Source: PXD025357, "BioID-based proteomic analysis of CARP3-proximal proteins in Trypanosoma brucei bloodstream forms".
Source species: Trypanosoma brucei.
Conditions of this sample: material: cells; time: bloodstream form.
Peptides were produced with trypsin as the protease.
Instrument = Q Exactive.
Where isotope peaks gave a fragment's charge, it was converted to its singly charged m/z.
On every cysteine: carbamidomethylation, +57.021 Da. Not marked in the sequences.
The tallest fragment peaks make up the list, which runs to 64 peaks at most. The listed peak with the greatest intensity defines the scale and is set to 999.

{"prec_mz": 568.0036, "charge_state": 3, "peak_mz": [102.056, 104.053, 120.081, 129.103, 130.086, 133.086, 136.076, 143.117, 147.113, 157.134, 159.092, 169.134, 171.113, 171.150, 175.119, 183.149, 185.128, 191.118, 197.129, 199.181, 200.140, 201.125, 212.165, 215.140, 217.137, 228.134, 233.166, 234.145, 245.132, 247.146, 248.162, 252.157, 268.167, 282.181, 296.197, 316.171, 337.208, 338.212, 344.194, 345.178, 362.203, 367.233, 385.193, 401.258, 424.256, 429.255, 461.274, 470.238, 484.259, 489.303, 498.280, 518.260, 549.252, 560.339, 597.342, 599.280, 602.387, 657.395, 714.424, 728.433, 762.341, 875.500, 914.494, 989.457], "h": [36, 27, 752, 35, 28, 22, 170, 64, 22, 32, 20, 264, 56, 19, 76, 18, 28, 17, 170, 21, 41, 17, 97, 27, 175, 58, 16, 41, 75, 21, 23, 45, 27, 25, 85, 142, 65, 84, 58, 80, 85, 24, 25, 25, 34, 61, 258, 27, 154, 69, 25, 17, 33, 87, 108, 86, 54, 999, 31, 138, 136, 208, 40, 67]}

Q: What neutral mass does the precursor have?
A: Evaluating 3 × (m/z − 1.00728) gives 1700.989 Da.

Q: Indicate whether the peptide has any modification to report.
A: No, nothing to report.

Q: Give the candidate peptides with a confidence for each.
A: LMAIISVVFAPVVQSK
Chance of being right: 99%

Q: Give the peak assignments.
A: 147.113: y1 | 234.145: y2 | 362.203: y3 | 461.274: y4 | 560.339: y5 | 657.395: y6 | 875.500: y8 | 245.132: b2 | 316.171: b3 | 429.255: b4 | 728.433: b7 | 129.103: y1-H2O | 130.086: y1-NH3 | 344.194: y3-H2O | 345.178: y3-NH3 | 217.137: a2 | 401.258: a4 | 157.134: internal AI-CO | 169.134: internal PV-CO | 185.128: internal AI | 197.129: internal PV | 200.140: internal VQ-CO | 201.125: internal IS | 228.134: internal VQ | 247.146: internal VF | 268.167: internal APV | 296.197: internal PVV | 367.233: internal APVV | 424.256: internal PVVQ | 104.053: immonium M | 120.081: immonium F